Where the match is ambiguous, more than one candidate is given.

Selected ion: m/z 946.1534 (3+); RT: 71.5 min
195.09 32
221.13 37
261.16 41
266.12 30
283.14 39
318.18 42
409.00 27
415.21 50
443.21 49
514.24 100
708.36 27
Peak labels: 261.16: y2, 318.18: y3, 708.36: y7, 443.21: b4, 514.24: b5, 221.13: a2, 415.21: a4, 195.09: internal-GH, 266.12: internal-GHA
Shortlist:
1) TFGHAGTIQVAFSGAGDREIIAFTAGNK - tentative, 60%

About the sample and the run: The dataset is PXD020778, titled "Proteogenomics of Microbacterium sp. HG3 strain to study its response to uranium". The sample under study is from Microbacterium sp. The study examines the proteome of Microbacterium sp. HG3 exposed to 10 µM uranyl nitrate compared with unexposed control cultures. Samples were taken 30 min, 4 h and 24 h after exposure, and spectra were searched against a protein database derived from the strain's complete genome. Proteins were separated by SDS-PAGE, gel bands were excised and digested with trypsin, and peptides were analysed by nanoLC-MS/MS with a 180-min gradient on a Q Exactive HF. The sample: strain: HG3. Enzyme: trypsin. Instrument | Q Exactive HF.